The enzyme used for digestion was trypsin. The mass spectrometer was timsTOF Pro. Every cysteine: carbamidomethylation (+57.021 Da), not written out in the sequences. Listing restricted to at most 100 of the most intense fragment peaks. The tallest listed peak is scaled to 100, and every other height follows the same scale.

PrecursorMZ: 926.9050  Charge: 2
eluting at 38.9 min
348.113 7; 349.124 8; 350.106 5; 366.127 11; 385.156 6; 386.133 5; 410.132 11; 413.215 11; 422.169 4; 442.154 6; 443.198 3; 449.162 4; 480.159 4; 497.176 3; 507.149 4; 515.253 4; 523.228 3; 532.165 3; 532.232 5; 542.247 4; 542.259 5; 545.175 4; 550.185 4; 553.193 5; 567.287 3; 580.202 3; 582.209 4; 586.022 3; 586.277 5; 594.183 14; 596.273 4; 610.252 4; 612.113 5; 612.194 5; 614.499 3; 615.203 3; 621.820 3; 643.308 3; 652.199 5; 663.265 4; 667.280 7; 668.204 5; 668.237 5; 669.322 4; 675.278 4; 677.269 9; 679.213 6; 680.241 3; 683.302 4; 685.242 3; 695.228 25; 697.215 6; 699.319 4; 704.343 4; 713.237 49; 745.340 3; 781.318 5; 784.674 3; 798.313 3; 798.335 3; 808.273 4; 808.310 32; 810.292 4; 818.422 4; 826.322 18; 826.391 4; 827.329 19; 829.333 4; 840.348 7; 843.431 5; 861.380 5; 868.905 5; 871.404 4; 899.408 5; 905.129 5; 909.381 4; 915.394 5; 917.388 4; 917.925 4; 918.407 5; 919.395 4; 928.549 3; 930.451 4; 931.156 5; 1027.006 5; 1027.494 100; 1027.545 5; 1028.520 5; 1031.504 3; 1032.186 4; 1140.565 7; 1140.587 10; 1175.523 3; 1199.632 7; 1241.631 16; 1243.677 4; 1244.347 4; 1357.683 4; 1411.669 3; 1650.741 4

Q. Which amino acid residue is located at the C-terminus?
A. Lysine [K].

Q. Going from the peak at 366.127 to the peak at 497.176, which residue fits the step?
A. A difference of 131.049 is observed; it matches methionine (M), residue mass 131.040.

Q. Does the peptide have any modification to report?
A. No.

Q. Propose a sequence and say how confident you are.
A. DSYMDTLPSSLTEEHK
Reliability: secure

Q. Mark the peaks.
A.
- 413.215: y3
- 542.259: y4
- 643.308: y5
- 843.431: y7
- 930.451: y8
- 1027.494: y9
- 1140.587: y10
- 1241.631: y11
- 1650.741: y14
- 366.127: b3
- 497.176: b4
- 612.194: b5
- 713.237: b6
- 826.322: b7
- 826.391: y7-NH3
- 348.113: b3-H2O
- 594.183: b5-H2O
- 695.228: b6-H2O
- 808.310: b7-H2O
- 798.335: a7
- 917.925: precursor-H2O 2+
- 918.407: precursor-NH3 2+

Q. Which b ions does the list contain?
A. b3, b4, b5, b6 and b7.

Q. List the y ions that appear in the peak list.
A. y3, y4, y5, y7, y8, y9, y10, y11 and y14.